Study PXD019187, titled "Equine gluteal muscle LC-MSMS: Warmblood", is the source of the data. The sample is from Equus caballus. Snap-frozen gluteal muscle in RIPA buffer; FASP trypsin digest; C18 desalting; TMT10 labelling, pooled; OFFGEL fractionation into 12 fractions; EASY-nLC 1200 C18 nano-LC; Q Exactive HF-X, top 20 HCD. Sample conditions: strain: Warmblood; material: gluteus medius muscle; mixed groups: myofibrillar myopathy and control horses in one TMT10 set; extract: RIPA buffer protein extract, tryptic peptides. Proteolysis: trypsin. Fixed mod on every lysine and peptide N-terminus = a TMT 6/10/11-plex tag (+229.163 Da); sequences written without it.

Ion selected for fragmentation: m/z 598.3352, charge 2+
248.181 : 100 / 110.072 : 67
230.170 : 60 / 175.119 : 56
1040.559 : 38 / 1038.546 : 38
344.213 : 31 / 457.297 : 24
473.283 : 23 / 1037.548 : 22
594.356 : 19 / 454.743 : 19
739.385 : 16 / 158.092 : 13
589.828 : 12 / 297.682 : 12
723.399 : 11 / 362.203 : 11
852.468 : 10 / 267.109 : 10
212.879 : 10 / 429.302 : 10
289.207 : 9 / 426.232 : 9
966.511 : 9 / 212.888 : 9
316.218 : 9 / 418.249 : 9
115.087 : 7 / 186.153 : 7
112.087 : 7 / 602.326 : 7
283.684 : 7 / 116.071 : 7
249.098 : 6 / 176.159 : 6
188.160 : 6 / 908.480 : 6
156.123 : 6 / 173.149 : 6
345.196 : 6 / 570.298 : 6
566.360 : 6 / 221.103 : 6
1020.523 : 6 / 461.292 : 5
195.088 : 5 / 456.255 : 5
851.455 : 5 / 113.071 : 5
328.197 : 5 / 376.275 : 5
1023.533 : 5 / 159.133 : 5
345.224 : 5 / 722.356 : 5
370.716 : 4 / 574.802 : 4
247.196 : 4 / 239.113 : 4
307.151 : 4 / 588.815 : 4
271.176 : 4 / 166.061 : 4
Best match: NLHEQGLR
Assignment confidence: confident, 99%
Close rivals: none found
Molecular formula: C48[13C]4H87N16[15N]O15 | Calculated monoisotopic mass: 1194.6672 Da | Precursor error: -9.5 ppm | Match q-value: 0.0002 | From protein: Collagen alpha-2(VI) chain (COL6A2, A0A9L0T114) | Location: 190-197
Marked peaks:
y1+ 175.119
y3+ 345.224
y4+ 473.283
y5+ 602.326
y6+ 739.385
y7+ 852.468
b1+ 344.213
b2+ 457.297
b3+ 594.356
b4+ 723.399
b4++ 362.203
b5+ 851.455
b5++ 426.232
b6+ 908.480
b6++ 454.743
y1-NH3+ 158.092
y2-NH3+ 271.176
y3-NH3+ 328.197
y4-NH3+ 456.255
y6-NH3+ 722.356
a1+ 316.218
a2+ 429.302
a3+ 566.360
precursor-NH3++ 589.828
internal HE-CO 239.113
internal HE-H2O 249.098
internal HE 267.109
Imm-H 110.072
Imm-R-NH3 112.087
tag ion 230.170